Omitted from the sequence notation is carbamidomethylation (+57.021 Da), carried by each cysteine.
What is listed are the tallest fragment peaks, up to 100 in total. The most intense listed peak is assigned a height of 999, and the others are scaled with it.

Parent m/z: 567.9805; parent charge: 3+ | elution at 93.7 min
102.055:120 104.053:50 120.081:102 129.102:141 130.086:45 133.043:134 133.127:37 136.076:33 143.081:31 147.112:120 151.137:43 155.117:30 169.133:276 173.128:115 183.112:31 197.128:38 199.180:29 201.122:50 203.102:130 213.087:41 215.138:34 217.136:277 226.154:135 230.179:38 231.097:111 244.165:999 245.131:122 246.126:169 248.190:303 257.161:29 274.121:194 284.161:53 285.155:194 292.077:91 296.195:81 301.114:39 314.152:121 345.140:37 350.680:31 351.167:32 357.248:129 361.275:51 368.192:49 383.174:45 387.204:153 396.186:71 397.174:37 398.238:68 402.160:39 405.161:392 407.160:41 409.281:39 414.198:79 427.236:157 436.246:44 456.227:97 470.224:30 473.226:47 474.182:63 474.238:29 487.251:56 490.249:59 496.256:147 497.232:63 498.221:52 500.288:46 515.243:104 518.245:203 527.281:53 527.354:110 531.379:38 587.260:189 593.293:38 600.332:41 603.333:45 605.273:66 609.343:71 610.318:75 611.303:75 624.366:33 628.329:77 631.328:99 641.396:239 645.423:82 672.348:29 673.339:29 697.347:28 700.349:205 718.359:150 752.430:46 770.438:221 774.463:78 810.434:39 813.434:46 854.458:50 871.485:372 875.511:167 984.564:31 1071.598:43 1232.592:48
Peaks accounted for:
y2	244.165
b3	405.161
y8	871.485
a2	217.136
y6	641.396
y7	770.438
b6-H2O	700.349
b4	518.245
internal NGL	285.155
internal CL	274.121
internal CL-CO	246.126
internal CLL	387.204
b6	718.359
y1-H2O	129.102
y2-H2O	226.154
immonium C(cam)	133.043
internal TE-CO	203.102
y3	357.248
b2	245.131
y1	147.112
immonium E	102.055
internal LS-CO	173.128
internal TE	231.097
y5	527.354
b5	631.328
internal MC	292.077
internal ENGL	414.198
internal NGLI	398.238
a4	490.249
internal LS	201.122
immonium M	104.053
y8-NH3	854.458
b11	1232.592
b7-H2O	813.434
y7-H2O	752.430
y1-NH3	130.086
a5	603.333
y8 2+	436.246
y10	1071.598
internal TE-H2O	213.087
internal ENG	301.114
internal TENG	402.160
internal IT-H2O	197.128
internal TEN	345.140
internal IT	215.138
y6-NH3	624.366
y9	984.564
internal LS-H2O	183.112
internal CLLS	474.238
Assignment: LMCLLSITENGLIPK
Match probability: 0.99
Other possibilities: -
Mods: only the fixed ones; Monoisotopic mass: 1700.9205 Da; Mass error: -0.5 ppm; Matched intensity: 64%; Order taken from the database: L1-M2

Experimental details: The specimen is from Homo sapiens. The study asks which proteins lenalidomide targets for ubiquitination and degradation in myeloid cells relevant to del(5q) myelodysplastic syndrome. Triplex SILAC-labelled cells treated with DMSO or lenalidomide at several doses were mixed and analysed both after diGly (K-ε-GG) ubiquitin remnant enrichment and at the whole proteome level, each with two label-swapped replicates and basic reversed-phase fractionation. The proteins were cleaved with trypsin. Fragmentation type: HCD.